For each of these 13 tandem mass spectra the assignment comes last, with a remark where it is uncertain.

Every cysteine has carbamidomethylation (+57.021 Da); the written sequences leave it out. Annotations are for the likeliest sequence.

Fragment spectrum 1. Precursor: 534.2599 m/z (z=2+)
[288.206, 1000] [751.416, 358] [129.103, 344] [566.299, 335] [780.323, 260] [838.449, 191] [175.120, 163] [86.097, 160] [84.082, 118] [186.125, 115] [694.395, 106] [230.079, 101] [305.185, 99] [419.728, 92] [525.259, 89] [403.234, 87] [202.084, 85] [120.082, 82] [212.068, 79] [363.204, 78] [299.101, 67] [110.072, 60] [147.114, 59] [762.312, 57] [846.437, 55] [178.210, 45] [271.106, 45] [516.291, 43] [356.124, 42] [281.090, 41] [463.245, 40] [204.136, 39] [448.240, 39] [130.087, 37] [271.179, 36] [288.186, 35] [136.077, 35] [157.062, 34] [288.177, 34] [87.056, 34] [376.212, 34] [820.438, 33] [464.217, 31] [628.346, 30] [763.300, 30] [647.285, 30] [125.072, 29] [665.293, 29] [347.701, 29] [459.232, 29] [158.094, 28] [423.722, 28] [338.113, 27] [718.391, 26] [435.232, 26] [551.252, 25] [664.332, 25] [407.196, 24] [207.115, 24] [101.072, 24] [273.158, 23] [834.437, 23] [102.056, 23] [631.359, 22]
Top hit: no reliable match

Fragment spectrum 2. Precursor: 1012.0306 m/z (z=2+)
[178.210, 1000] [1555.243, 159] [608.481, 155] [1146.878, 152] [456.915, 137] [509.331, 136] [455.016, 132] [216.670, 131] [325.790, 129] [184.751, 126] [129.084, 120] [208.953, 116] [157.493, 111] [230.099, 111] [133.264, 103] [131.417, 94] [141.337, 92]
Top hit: no reliable match

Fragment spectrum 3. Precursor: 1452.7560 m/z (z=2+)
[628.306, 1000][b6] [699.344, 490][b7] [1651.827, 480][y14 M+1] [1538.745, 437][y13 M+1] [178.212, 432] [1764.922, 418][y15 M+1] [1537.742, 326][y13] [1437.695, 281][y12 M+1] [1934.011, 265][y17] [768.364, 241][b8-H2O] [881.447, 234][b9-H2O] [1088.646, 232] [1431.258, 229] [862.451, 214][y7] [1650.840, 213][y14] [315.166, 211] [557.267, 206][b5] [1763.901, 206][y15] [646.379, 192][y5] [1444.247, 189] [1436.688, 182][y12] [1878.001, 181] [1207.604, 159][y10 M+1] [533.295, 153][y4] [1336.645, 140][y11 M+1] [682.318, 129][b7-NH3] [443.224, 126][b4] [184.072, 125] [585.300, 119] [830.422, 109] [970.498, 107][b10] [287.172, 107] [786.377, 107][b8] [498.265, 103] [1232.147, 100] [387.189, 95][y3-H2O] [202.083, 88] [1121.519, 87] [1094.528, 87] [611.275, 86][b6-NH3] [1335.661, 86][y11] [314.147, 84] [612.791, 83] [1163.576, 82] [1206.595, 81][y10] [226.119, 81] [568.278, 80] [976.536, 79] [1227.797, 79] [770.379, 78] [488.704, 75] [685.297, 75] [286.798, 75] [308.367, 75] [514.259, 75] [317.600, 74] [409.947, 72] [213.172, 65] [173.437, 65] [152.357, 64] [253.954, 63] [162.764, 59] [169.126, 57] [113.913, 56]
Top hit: [Acetyl]-SALQ[Deamidated]NAASIAGLLLTTECAITDIKEEK at M+1
Conf.: 85%
Alternatives: [Acetyl]-SALQN[Deamidated]AASIAGLLLTTECAITDIKEEK at M+1, probability 10%
Share of listed intensity explained: 62%
Order not fixed by the main ion series: S1-Q4, I9-A10, G11-L12, C18-I20, T21-D22, K24-K27

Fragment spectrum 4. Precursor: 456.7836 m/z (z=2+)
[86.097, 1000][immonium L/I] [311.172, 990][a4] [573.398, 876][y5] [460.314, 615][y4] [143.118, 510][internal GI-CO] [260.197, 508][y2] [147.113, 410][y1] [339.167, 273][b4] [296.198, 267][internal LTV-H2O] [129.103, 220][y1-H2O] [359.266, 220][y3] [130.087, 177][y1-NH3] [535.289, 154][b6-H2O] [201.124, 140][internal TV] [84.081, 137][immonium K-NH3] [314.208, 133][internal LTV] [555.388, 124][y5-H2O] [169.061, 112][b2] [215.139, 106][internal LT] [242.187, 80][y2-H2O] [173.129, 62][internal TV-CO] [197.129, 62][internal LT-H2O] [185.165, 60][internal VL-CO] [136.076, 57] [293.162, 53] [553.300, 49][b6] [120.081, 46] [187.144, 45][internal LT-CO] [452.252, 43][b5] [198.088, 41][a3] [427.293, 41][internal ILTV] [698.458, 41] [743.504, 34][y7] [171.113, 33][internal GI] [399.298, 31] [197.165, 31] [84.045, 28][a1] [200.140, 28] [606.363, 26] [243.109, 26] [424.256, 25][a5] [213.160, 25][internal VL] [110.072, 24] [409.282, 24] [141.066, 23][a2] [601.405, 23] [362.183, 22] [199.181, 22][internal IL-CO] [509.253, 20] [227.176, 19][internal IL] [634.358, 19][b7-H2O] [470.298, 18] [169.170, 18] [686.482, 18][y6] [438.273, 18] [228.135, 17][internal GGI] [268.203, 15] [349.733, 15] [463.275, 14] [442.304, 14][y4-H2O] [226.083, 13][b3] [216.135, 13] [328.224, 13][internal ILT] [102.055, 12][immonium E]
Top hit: [Glu->pyro-Glu]-EGGILTVLK at M+1
Conf.: 99%
Share of listed intensity explained: 93%
Order not fixed by the main ion series: E1-G2

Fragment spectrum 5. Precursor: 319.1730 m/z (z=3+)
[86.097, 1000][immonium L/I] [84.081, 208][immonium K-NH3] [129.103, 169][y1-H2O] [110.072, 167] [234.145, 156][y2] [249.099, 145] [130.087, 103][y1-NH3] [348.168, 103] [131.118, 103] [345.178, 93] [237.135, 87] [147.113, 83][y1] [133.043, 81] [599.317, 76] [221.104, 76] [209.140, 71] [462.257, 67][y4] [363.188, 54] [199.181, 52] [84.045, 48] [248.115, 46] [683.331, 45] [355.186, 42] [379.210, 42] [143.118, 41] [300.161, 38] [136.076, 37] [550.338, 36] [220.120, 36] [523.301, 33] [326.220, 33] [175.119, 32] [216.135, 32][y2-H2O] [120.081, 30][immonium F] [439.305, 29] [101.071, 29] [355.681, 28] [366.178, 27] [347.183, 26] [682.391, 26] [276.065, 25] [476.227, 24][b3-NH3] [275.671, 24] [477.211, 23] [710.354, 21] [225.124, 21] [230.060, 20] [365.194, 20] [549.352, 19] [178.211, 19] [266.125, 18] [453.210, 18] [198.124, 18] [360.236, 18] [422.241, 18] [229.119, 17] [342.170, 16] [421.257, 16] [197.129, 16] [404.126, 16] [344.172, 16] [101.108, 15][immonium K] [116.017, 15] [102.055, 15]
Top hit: [Acetyl]-RFFLDSK at M+1
Conf.: 98%
Share of listed intensity explained: 46%
Order not fixed by the main ion series: R1-F3, L4-D5

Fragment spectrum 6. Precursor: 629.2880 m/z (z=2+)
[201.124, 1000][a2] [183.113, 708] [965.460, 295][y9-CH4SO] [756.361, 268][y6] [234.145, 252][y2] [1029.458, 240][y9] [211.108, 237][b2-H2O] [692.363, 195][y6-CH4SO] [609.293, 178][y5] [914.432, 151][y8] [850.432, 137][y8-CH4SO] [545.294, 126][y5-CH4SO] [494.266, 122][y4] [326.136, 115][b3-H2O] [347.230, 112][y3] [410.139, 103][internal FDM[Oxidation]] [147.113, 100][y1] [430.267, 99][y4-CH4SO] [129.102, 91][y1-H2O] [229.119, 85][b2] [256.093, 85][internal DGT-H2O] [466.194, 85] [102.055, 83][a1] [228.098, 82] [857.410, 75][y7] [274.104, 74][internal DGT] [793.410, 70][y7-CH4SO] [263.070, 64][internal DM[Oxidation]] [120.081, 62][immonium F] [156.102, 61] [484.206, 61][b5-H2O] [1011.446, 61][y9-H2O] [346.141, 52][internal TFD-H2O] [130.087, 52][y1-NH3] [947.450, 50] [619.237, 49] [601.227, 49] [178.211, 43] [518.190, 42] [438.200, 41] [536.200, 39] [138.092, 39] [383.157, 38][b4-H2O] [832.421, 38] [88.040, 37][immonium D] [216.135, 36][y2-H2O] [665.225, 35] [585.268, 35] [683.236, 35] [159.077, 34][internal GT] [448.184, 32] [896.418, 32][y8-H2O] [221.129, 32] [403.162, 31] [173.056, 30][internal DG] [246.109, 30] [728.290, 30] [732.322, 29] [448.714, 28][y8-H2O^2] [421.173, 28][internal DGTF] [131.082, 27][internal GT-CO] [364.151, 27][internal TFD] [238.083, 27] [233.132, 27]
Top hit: EVDGTFDM[Oxidation]ISK
Conf.: 99%
Share of listed intensity explained: 75%
Order not fixed by the main ion series: E1-V2

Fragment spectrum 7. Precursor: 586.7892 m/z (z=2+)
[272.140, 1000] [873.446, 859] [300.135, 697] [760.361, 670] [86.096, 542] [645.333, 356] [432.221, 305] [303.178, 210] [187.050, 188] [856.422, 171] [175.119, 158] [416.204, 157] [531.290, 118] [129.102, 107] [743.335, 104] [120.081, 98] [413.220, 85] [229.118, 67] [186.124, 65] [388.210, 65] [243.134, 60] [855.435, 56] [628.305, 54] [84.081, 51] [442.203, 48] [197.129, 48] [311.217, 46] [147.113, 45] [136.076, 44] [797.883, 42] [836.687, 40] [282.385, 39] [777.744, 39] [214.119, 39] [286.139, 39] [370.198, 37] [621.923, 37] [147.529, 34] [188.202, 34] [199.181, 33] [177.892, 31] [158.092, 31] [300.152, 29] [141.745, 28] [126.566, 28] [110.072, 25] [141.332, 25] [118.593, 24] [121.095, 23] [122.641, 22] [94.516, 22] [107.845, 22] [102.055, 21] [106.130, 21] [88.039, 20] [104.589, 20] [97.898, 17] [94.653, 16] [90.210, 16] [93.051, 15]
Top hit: none found

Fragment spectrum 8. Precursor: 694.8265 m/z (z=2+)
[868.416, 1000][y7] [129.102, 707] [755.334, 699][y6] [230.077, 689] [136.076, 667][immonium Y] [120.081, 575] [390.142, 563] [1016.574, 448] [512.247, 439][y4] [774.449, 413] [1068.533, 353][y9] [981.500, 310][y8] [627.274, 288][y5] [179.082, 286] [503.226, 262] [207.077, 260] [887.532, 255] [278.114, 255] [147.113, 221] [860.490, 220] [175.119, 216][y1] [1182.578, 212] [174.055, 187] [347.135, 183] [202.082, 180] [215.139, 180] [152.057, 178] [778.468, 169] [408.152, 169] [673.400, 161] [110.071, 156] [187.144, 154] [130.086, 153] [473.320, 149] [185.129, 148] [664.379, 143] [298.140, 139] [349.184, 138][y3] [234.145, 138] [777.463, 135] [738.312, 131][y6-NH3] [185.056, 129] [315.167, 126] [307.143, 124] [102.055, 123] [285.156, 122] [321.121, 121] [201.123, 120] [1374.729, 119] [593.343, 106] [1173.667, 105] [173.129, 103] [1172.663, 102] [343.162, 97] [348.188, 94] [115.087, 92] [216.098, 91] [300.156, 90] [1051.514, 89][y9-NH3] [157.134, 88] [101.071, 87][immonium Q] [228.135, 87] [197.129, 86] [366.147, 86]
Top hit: [Acetyl]-YN[Deamidated]SLLQDYSSR
Conf.: 90%
Share of listed intensity explained: 30%
Order not fixed by the main ion series: Y1-N2

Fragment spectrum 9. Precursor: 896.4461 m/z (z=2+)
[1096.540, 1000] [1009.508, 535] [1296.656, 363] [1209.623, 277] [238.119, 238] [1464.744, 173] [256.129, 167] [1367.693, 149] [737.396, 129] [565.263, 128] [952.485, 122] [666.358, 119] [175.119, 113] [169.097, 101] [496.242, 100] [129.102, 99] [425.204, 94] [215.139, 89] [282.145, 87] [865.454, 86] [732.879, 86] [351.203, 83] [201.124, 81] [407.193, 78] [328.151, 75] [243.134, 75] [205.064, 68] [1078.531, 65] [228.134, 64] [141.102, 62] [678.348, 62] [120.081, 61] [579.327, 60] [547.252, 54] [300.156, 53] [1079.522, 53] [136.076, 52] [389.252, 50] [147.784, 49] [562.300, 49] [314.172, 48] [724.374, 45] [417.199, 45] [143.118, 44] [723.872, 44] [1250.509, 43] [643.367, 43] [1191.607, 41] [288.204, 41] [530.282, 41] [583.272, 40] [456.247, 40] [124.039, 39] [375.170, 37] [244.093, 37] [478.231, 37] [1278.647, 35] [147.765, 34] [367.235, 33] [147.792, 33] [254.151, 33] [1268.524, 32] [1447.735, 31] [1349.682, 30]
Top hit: unassigned

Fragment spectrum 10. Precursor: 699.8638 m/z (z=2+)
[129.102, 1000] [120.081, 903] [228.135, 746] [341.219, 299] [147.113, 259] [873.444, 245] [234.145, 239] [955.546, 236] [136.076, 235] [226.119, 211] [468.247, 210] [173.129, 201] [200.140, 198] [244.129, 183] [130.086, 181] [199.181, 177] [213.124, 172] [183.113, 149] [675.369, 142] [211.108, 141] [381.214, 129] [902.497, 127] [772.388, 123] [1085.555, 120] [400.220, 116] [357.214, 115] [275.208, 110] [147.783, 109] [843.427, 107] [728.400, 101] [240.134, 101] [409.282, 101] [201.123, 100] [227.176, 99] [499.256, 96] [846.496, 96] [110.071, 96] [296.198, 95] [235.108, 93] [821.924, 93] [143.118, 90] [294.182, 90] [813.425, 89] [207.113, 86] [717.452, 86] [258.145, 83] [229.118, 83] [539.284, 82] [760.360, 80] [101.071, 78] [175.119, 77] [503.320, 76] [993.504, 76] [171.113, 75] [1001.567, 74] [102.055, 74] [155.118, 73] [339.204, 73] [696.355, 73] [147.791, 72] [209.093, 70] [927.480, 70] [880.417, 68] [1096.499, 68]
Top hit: unassigned

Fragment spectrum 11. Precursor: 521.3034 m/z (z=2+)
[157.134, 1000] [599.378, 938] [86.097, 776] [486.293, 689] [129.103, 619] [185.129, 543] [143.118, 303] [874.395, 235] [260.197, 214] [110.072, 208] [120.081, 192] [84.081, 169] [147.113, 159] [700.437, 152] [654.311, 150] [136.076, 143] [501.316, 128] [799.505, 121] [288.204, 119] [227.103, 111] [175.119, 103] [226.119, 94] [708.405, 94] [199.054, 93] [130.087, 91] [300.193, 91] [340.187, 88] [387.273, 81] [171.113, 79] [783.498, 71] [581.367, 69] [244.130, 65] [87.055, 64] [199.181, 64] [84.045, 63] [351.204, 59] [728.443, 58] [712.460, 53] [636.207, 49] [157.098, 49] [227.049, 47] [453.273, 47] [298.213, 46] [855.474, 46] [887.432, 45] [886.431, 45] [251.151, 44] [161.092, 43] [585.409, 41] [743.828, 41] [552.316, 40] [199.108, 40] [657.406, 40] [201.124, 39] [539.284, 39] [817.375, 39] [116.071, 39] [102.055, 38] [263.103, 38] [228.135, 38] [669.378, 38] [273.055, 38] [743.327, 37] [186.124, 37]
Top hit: not identified

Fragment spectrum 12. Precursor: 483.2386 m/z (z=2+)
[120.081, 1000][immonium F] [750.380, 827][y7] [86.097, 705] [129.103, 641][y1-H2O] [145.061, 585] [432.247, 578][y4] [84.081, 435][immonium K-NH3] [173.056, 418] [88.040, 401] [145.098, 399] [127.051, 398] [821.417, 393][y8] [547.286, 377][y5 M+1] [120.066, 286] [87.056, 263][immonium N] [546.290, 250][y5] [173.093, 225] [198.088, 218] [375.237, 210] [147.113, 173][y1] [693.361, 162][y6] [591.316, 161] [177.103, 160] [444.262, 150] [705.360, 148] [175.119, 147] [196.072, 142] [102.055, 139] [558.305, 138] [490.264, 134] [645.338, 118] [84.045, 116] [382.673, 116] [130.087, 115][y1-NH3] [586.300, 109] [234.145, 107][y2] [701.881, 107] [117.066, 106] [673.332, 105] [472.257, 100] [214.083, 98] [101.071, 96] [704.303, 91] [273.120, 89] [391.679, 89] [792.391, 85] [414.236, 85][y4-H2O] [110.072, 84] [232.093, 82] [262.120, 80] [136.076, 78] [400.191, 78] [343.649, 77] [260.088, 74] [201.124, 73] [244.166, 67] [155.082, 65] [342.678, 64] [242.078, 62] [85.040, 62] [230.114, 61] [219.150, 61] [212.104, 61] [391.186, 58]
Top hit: [Acetyl]-TAGFNPTSK at M+1
Conf.: 90%
Share of listed intensity explained: 41%
Order not fixed by the main ion series: P6-T7

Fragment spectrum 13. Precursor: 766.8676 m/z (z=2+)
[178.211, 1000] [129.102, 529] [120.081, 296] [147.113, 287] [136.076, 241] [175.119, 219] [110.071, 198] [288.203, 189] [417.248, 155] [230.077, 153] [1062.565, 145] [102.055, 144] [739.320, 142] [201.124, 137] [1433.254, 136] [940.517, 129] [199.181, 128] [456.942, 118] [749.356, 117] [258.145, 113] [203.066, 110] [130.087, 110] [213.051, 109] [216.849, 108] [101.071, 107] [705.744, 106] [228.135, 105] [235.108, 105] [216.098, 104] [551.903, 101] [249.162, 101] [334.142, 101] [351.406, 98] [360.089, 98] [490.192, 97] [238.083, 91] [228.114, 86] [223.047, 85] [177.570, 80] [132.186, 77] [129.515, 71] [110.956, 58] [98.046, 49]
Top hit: unknown

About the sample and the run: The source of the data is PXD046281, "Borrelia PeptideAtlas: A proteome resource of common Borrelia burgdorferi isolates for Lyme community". The biological material was derived from Borreliella burgdorferi. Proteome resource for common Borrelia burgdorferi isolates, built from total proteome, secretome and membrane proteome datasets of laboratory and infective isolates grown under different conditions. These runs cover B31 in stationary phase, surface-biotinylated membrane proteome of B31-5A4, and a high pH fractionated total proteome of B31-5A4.